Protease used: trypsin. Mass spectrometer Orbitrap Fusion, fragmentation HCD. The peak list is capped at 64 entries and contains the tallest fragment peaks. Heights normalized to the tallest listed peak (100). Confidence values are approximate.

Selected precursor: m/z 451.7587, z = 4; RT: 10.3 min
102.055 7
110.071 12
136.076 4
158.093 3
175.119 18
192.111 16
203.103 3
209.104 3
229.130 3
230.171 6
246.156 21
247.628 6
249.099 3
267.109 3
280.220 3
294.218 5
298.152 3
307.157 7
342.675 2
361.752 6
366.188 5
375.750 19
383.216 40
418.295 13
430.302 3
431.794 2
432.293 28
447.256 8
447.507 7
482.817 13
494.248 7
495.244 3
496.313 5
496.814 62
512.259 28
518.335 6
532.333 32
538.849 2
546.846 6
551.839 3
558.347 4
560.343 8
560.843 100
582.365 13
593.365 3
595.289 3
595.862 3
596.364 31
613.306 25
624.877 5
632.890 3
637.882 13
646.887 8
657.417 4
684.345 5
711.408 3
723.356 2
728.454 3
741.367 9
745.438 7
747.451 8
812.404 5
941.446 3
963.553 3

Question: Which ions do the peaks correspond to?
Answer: y1 at 175.119 | y2 at 246.156 | y3 at 383.216 | y3(2+) at 192.111 | y4 at 512.259 | y5 at 613.306 | y5(2+) at 307.157 | y6 at 684.345 | y6(2+) at 342.675 | y7 at 741.367 | y8 at 812.404 | y9 at 941.446 | b1(2+) at 294.218 | b2(2+) at 375.750 | b3(2+) at 432.293 | b4(2+) at 496.814 | b5(2+) at 532.333 | b6(2+) at 560.843 | b7(2+) at 596.364 | b8(2+) at 646.887 | b9(2+) at 711.408 | y1-NH3 at 158.093 | y2-NH3 at 229.130 | y3-NH3 at 366.188 | y4-H2O at 494.248 | y4-H2O(2+) at 247.628 | y5-H2O(2+) at 298.152 | y7-H2O at 723.356 | b6-H2O(2+) at 551.839 | b8-H2O(2+) at 637.882 | precursor-H2O(4+) at 447.256 | precursor-NH3(4+) at 447.507 | internal HA at 209.104 | internal EH-H2O at 249.099 | internal EH at 267.109 | Imm-E at 102.055 | Imm-H at 110.071 | Imm-Y at 136.076 | intact tag at 230.171

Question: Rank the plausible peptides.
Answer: (+229.16)-K(+229.16)YIEAGATEHAR (prob. 99%)

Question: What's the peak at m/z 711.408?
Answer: The peak at m/z 711.408 belongs to b9(2+), i.e. the first 9 residues (KYIEAGATE), charge 2+.

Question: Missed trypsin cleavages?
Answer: The missed-cleavage count is 1, with no cut after K1.

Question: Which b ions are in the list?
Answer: b1, b2, b3, b4, b5, b6, b7, b8 and b9.